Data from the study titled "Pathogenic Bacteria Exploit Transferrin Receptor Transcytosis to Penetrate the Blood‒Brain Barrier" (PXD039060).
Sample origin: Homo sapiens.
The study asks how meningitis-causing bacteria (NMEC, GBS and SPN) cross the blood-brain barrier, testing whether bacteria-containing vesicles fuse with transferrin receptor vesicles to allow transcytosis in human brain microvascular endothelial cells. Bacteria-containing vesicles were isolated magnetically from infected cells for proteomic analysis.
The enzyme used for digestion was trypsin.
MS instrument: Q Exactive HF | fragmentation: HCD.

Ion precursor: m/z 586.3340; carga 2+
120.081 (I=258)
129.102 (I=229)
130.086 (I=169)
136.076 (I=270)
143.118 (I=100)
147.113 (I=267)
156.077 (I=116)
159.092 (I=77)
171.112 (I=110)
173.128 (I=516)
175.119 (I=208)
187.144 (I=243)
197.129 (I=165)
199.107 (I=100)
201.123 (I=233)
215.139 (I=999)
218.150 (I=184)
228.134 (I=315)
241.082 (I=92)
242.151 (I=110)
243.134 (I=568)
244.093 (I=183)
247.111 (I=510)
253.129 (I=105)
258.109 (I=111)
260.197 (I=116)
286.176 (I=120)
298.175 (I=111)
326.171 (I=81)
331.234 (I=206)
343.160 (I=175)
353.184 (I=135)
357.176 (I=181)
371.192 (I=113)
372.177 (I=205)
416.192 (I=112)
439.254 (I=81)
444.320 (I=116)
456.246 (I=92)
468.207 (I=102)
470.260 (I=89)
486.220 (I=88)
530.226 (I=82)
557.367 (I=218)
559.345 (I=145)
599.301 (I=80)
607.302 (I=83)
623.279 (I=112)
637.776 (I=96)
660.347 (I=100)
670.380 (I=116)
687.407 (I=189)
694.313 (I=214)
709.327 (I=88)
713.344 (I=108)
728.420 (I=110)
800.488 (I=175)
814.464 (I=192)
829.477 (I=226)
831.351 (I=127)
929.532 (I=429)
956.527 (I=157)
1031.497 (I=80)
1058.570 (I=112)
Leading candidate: LEELQDILAK (confidence 0.99)
PTMs: none
Molecular formula: C52H90N12O18
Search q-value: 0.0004
Protein: Triple functional domain protein (TRIO, O75962)
Observed mass: 1170.653 Da
Annotated peaks:
- 129.10: y1-H2O+
- 130.09: y1-NH3+
- 147.11: y1+
- 201.12: y2-NH3+
- 215.14: a2+
- 218.15: y2+
- 243.13: b2+
- 331.23: y3+
- 353.18: internal-ELQ-H2O
- 357.18: internal-LQD
- 371.19: internal-ELQ
- 372.18: b3+
- 444.32: y4+
- 470.26: internal-LQDI
- 486.22: internal-ELQD
- 559.35: y5+
- 670.38: y6-NH3+
- 687.41: y6+
- 800.49: y7+
- 929.53: y8+
- 1058.57: y9+